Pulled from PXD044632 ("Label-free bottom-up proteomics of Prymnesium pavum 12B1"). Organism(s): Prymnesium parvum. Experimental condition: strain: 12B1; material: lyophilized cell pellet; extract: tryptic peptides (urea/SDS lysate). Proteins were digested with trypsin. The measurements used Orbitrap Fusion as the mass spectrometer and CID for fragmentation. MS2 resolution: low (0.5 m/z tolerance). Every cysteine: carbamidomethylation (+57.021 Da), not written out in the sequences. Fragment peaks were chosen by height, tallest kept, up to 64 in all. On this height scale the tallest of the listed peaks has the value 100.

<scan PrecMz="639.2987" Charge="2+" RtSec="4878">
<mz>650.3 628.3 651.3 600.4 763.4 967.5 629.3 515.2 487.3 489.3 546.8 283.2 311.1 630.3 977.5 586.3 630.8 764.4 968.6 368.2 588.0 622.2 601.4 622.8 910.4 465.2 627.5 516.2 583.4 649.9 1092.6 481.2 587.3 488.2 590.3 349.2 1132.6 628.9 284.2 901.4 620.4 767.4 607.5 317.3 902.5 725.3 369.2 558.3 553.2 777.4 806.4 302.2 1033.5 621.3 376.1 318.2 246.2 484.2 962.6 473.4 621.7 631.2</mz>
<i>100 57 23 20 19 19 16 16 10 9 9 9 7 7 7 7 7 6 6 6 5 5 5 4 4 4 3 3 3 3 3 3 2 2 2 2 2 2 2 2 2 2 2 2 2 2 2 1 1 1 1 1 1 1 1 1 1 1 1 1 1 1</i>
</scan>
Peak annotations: 349.2 = y3, 650.3 = y6, 763.4 = y7, 910.4 = y8, 967.5 = y9, 311.1 = b2, 368.2 = b3, 515.2 = b4, 628.3 = b5, 283.2 = a2, 487.3 = a4, 600.4 = a5, 369.2 = b3 M+1, 516.2 = b4 M+1, 651.3 = y6 M+1, 968.6 = y9 M+1
First choice: FYGFIPGM[Oxidation]SSR
Conf.: 99%
Lower-ranked matches: none
Formula: C59H84N14O16S
Calculated monoisotopic mass: 1276.5910 Da
Share of listed intensity explained: 67%
Bond coverage: 5 of 10
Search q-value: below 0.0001
Protein: AAA+ ATPase domain-containing protein (AB1Y20_006313, A0AB34J2D3)
Location: 286-296
Order not shown by the fragments: F1-Y2, P6-M8, S9-R11